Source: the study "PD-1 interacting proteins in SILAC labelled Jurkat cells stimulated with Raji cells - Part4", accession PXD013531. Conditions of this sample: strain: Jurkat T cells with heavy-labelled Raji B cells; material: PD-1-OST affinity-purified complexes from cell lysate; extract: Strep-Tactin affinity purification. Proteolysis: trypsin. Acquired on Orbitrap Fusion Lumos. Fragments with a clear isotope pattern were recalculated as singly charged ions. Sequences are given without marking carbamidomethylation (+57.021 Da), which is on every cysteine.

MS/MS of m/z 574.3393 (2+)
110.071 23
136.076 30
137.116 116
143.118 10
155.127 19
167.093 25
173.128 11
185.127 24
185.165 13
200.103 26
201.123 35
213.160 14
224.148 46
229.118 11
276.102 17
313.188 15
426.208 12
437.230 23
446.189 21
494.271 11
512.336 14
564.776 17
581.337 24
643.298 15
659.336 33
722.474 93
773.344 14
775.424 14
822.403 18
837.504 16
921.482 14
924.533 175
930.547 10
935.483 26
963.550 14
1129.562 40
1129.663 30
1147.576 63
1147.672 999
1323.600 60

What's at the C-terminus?
It is lysine (K).

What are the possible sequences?
- SK(+8.01)SDPIMLLK(+8.01): 99%

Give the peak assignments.
137.116: y1-H2O | 155.127: y1 | 224.148: b2 | 426.208: b4 | 512.336: y4 | 722.474: y6 | 837.504: y7 | 924.533: y8 | 1147.672: p

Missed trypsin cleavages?
It has none.

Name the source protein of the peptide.
Pyruvate dehydrogenase E1 component subunit alpha, somatic form, mitochondrial (PDHA1, P08559), residues 312 to 321.

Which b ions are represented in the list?
b2 and b4.